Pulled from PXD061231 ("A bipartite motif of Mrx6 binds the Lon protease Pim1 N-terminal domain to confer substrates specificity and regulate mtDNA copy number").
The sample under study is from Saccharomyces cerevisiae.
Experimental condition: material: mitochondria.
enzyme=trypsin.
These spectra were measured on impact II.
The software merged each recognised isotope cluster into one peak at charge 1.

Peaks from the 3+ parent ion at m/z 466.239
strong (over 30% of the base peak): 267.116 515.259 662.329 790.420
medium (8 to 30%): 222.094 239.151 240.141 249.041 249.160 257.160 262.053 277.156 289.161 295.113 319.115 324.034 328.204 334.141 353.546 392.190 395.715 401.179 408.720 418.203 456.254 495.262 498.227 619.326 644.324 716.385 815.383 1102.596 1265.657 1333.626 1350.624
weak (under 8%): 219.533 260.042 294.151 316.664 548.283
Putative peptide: MYLAQKFPENR
Est. probability: 99%
Runners-up: n/a
Calculated monoisotopic mass: 1395.6969 Da; Share of listed intensity explained: 63%; Observed mass: 1395.695 Da; Order not fixed by the main ion series: A4-Q5, N10-R11
Peak annotations: {"y2": 289.161, "y3": 418.203, "y4": 515.259, "y5": 662.329, "y6": 790.420, "y6++": 395.715, "y8++": 495.262, "y9": 1102.596, "y10": 1265.657, "b2": 295.113, "y3-NH3": 401.179, "y4-NH3": 498.227, "y5-H2O": 644.324, "a2": 267.116, "internal YL-CO": 249.160, "internal QK": 257.160, "internal YL": 277.156}